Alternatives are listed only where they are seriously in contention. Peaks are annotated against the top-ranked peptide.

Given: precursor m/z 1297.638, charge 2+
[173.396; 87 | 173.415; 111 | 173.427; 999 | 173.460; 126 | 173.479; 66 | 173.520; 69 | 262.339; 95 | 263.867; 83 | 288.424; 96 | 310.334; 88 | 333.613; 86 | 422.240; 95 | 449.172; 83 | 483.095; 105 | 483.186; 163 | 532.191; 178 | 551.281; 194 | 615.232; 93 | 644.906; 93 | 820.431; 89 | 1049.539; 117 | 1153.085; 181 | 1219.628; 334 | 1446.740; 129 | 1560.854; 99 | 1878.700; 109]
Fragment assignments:
422.240,y4
551.281,y5
1049.539,y10
1219.628,y12
1446.740,y14
1153.085,y22++
532.191,internal PGMMD
Interpretation: ASMPGMMDTILNLGLNDVAVEGFAK - 90%
Modified residues: none | Elemental formula: C112H184N28O36S3 | Calculated monoisotopic mass: 2593.2590 Da | Explained intensity: 31% | Cleavages seen: 6 of 24 | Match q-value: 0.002 | Stretches of unproven order: A1-M3, P4-L11, N12-L13, G14-L15, N16-V20, G22-K25

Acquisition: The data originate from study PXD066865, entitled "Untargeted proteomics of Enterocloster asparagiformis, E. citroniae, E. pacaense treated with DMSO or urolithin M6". The sample: material: cell lysate; treatment: vehicle (DMSO); time: 4 h. Digest: trypsin. Acquisition instrument: Orbitrap Fusion.